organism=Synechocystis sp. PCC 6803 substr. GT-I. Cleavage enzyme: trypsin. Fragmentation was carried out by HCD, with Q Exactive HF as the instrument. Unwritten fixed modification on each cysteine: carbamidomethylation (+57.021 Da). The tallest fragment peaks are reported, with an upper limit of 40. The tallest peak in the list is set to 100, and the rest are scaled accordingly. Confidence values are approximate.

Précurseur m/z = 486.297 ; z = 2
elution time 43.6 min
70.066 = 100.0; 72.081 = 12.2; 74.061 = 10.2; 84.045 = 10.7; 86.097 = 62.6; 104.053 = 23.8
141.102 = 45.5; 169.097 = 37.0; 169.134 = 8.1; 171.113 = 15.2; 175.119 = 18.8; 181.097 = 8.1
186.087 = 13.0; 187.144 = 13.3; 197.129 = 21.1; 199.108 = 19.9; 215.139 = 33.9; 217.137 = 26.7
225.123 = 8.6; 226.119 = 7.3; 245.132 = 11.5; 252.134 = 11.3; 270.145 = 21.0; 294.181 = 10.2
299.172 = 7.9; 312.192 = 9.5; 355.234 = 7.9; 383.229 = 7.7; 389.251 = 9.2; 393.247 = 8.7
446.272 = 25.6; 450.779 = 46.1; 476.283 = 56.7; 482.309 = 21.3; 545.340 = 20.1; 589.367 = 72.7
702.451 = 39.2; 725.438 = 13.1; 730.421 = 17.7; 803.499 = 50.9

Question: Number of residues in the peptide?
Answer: It has 9 residues.

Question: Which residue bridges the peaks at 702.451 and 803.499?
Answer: Gap: 101.048 | Match: threonine (T) | Residue mass: 101.048

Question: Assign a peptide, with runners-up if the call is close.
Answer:
1) APTLLSLTR (confidence 0.99)

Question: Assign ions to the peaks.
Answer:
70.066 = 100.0 imm. P; 72.081 = 12.2 unknown; 74.061 = 10.2 imm. T; 84.045 = 10.7 unknown; 86.097 = 62.6 imm. L/I; 104.053 = 23.8 unknown
141.102 = 45.5 a2; 169.097 = 37.0 b2; 169.134 = 8.1 unknown; 171.113 = 15.2 internal PT-CO; 175.119 = 18.8 y1; 181.097 = 8.1 internal PT-H2O
186.087 = 13.0 unknown; 187.144 = 13.3 internal TL-CO; 197.129 = 21.1 internal TL-H2O; 199.108 = 19.9 internal PT; 215.139 = 33.9 internal TL; 217.137 = 26.7 unknown
225.123 = 8.6 unknown; 226.119 = 7.3 unknown; 245.132 = 11.5 unknown; 252.134 = 11.3 b3-H2O; 270.145 = 21.0 b3; 294.181 = 10.2 internal PTL-H2O
299.172 = 7.9 unknown; 312.192 = 9.5 internal PTL; 355.234 = 7.9 a4; 383.229 = 7.7 b4; 389.251 = 9.2 y3; 393.247 = 8.7 y7-H2O²⁺
446.272 = 25.6 unknown; 450.779 = 46.1 y8²⁺; 476.283 = 56.7 y4; 482.309 = 21.3 unknown; 545.340 = 20.1 unknown; 589.367 = 72.7 y5
702.451 = 39.2 y6; 725.438 = 13.1 unknown; 730.421 = 17.7 unknown; 803.499 = 50.9 y7